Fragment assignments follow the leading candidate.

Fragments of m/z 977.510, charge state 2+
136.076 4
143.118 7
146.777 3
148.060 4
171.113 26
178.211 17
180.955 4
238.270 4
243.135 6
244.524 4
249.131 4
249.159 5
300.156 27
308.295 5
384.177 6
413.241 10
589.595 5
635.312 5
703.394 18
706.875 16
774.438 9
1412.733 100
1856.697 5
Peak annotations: a2 = 143.118 | b2 = 171.113 | internal LE = 243.135 | b3 = 300.156 | b4 = 413.241 | y7 = 703.394 | y14^2 = 706.875 | y8 = 774.438 | y14 = 1412.733
Best hit: GLELEPGNEQLASGLAEVK
Match probability: 90%
Modifications: none
Theoretical neutral mass: 1953.0055 Da
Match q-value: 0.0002
From protein: Stress-induced-phosphoprotein 1 (LOC113497453, A0A7E5VWU5)
Position in protein: 98-116
Neutral mass: 1953.005 Da
Residues the ladder does not order: G1-L2, P6-L11, S13-K19

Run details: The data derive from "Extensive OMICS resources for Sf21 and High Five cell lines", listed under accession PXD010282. Species listed for the study: Spodoptera frugiperda and Trichoplusia ni. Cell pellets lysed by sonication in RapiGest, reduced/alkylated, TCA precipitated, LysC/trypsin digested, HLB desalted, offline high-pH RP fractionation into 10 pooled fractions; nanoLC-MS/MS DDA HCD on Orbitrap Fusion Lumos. The protein sample was treated with trypsin for digestion. Fragment m/z values are singly charged equivalents where a charge could be assigned, and as recorded otherwise.